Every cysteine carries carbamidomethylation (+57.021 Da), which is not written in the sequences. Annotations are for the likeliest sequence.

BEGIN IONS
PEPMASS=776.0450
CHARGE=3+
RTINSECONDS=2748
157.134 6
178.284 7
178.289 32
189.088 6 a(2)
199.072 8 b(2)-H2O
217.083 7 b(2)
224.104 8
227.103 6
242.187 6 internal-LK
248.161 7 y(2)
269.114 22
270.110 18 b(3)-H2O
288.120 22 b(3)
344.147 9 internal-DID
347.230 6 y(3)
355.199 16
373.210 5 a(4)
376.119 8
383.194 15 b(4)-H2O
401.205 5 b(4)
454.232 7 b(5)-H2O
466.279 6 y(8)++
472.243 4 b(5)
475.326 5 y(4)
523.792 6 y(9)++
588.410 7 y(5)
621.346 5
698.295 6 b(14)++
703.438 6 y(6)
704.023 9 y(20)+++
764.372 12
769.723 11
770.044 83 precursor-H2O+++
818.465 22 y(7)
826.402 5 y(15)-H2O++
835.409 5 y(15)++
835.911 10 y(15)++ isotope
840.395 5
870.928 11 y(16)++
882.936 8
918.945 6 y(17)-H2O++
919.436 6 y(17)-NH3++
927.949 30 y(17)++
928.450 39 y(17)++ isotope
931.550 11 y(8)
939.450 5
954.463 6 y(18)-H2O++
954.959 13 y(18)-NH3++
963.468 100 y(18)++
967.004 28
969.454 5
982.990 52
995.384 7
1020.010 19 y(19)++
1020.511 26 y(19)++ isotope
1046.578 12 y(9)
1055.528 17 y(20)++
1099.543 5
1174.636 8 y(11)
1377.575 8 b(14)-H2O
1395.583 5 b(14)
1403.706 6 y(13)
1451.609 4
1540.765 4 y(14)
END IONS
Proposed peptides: {"ESAIANAEHNDGADIDDLKVTK": "99%"}
Mods: none | Elemental formula: C96H156N28O39 | Precursor error: +2.0 ppm | Intensity explained: 71% | Backbone bonds with an ion: 17 of 21 | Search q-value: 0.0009 | From protein: Large ribosomal subunit protein uL22 (rplV, P61177) | Protein positions: 52-73 | Species: Escherichia coli | Observed mass: 2325.113 Da | Peptide ends: one end was not made by the enzyme

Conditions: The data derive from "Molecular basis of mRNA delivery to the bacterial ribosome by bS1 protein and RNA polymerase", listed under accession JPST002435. Source organism: Escherichia coli. Experimental condition: fraction: peptide SEC fraction 8. Protein digestion was performed with trypsin. Instrument used: Orbitrap Fusion Lumos. Fragmentation used: HCD.